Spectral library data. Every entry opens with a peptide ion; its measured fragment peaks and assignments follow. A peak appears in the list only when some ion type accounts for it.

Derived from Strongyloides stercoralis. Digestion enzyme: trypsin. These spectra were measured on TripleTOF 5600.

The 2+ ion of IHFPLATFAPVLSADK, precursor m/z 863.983
```
110.070 | 80 <imm H>,
147.112 | 48 <y1>,
223.154 | 90 <a2>,
251.150 | 467 <b2>,
380.203 | 63 <b3-H2O>,
398.222 | 685 <b3>,
420.216 | 63 <y4>,
530.293 | 58 <internal PLATF>,
601.333 | 86 <internal PLATFA>,
608.344 | 70 <b5>,
679.382 | 63 <b6>,
711.401 | 54 <y7-H2O>,
729.401 | 91 <y7>,
738.905 | 87 <y14 2+>,
947.512 | 101 <y9>,
998.552 | 60 <b9>,
1048.581 | 91 <y10>,
1119.588 | 48 <y11>,
1329.750 | 999 <y13>,
1476.815 | 161 <y14>
```
Probability: 0.99

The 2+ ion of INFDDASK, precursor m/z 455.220
```
120.081 | 79 <imm F>,
147.113 | 122 <y1>,
211.106 | 127 <b2-NH3>,
228.133 | 255 <b2>,
234.149 | 214 <y2>,
305.179 | 173 <y3>,
378.127 | 72 <internal FDD>,
420.209 | 181 <y4>,
446.698 | 59 <precursor-NH3 2+>,
449.169 | 86 <internal FDDA>,
535.230 | 341 <y5>,
682.293 | 999 <y6>,
778.351 | 82 <y7-H2O>,
779.314 | 140 <y7-NH3>,
796.356 | 571 <y7>
```
Probability: 0.99

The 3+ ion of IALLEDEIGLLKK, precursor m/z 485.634
```
147.112 | 127 <y1>,
157.136 | 257 <a2>,
185.132 | 219 <b2>,
243.132 | 64 <internal LE>,
275.208 | 71 <y2>,
298.217 | 127 <b3>,
388.296 | 122 <y3>,
501.375 | 82 <y4>,
513.799 | 71 <y9-H2O 2+>,
558.401 | 418 <y5>,
655.355 | 51 <b6>,
671.477 | 225 <y6>,
784.414 | 87 <b7>,
800.519 | 105 <y7>,
915.554 | 312 <y8>,
1026.589 | 110 <y9-H2O>,
1044.586 | 340 <y9>,
1157.674 | 440 <y10>,
1270.770 | 999 <y11>,
1341.786 | 459 <y12>
```
Probability: 0.99

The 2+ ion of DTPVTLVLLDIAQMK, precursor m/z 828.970
```
129.104 | 47 <y1-H2O>,
147.115 | 55 <y1>,
169.134 | 123 <internal PV-CO>,
197.130 | 142 <internal PV>,
201.124 | 68 <internal VT>,
217.081 | 52 <b2>,
278.152 | 129 <y2>,
280.166 | 252 <internal TPV-H2O>,
296.118 | 63 <b3-H2O>,
298.178 | 265 <internal TPV>,
314.137 | 83 <b3>,
385.212 | 81 <a4>,
389.188 | 114 <y3-NH3>,
406.213 | 210 <y3>,
413.200 | 132 <b4>,
477.253 | 342 <y4>,
496.241 | 111 <b5-H2O>,
510.328 | 174 <internal PVTLV>,
514.249 | 112 <b5>,
590.335 | 298 <y5>,
599.343 | 46 <a6>,
609.330 | 228 <b6-H2O>,
627.341 | 119 <b6>,
705.365 | 519 <y6>,
708.390 | 73 <b7-H2O>,
711.924 | 50 <y13-H2O 2+>,
720.932 | 314 <y13 2+>,
726.404 | 252 <b7>,
818.450 | 514 <y7>,
821.474 | 93 <b8-H2O>,
839.485 | 127 <b8>,
931.525 | 999 <y8>,
934.563 | 64 <b9-H2O>,
952.573 | 125 <b9>,
1030.599 | 893 <y9>,
1067.605 | 78 <b10>,
1143.691 | 257 <y10>,
1162.695 | 58 <b11-H2O>,
1180.690 | 90 <b11>,
1244.712 | 483 <y11>,
1343.789 | 63 <y12>,
1440.850 | 154 <y13>
```
Probability: 0.99

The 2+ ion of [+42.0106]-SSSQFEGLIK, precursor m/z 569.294
```
102.055 | 77 <a1>,
120.080 | 155 <imm F>,
147.112 | 162 <y1>,
199.071 | 160 <b2-H2O>,
260.198 | 155 <y2>,
285.122 | 77 <internal SSQ-H2O>,
286.104 | 230 <b3-H2O>,
300.157 | 67 <internal EGL>,
303.131 | 94 <internal SSQ>,
304.115 | 125 <b3>,
334.138 | 112 <internal FEG>,
430.301 | 172 <y4>,
432.179 | 89 <b4>,
541.345 | 83 <y5-H2O>,
559.345 | 245 <y5>,
560.288 | 84 <precursor-H2O 2+>,
579.230 | 84 <b5>,
706.419 | 999 <y6>,
816.466 | 85 <y7-H2O>,
817.443 | 108 <y7-NH3>,
834.481 | 95 <y7>,
878.392 | 76 <b8>,
921.494 | 148 <y8>,
1008.530 | 106 <y9>
```
Probability: 0.99